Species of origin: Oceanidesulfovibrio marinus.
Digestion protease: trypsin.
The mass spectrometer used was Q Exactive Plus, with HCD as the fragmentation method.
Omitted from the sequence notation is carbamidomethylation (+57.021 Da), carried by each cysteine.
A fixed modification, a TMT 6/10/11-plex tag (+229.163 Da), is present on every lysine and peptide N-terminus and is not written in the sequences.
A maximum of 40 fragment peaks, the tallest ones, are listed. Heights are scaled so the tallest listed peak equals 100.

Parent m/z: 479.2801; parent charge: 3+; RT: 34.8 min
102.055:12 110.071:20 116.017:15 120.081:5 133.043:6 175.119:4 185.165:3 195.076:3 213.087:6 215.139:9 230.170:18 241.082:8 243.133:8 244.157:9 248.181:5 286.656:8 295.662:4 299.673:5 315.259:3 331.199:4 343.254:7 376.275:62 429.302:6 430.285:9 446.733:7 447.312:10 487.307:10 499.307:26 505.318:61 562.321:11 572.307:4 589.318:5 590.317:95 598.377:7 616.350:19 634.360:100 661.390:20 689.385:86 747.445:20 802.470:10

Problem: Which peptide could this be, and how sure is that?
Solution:
* ISCVIEEK | 0.99

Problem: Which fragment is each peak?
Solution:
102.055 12 imm(E)
110.071 20 unassigned
116.017 15 unassigned
120.081 5 unassigned
133.043 6 imm(C(cam))
175.119 4 unassigned
185.165 3 unassigned
195.076 3 unassigned
213.087 6 unassigned
215.139 9 internal IE-CO
230.170 18 whole tag
241.082 8 unassigned
243.133 8 internal IE
244.157 9 y2-H2O²⁺
248.181 5 unassigned
286.656 8 unassigned
295.662 4 unassigned
299.673 5 unassigned
315.259 3 a1
331.199 4 unassigned
343.254 7 b1
376.275 62 y1
429.302 6 unassigned
430.285 9 b2
446.733 7 unassigned
447.312 10 unassigned
487.307 10 y2-H2O
499.307 26 unassigned
505.318 61 y2
562.321 11 a3
572.307 4 b3-H2O
589.318 5 unassigned
590.317 95 b3
598.377 7 unassigned
616.350 19 y3-H2O
634.360 100 y3
661.390 20 a4
689.385 86 b4
747.445 20 y4
802.470 10 b5

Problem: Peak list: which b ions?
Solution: b1, b2, b3, b4 and b5.